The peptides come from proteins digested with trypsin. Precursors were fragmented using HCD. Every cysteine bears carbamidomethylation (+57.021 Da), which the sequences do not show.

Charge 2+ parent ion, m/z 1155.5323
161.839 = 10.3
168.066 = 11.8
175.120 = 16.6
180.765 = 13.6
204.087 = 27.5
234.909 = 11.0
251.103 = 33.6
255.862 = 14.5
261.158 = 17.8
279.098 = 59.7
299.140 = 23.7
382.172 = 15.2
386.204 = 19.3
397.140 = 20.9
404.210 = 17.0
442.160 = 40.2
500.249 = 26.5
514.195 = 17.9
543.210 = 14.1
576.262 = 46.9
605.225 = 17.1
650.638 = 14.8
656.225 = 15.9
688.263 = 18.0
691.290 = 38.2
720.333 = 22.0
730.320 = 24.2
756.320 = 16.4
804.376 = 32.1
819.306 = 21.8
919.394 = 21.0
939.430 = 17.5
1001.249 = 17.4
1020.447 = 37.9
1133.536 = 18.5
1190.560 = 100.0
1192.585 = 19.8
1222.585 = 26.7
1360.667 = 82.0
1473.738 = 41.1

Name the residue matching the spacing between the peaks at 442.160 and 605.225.
The separation is 163.065, consistent with tyrosine (Y) at residue mass 163.063.

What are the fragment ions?
y3 +EQK 404.210, y5 +GD 576.262, y6 +D 691.290, y7 +L 804.376, y8 +D 919.394, y9 +T 1020.447, y10 +L 1133.536, y11 +G 1190.560, y13 +GL 1360.667, y14 +L 1473.738, b2 +DY 279.098, b3 +Y 442.160, b4 +Y 605.225, y3-H2O 386.204, b5-H2O 688.263, b6-H2O 819.306, a2 251.103

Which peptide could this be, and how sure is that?
DYYYTMLGLGLTDLDGDEQK
Estimated confidence: firm

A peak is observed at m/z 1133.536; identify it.
At m/z 1133.536: y10, corresponding to the last 10 residues (LTDLDGDEQK), charge 1+.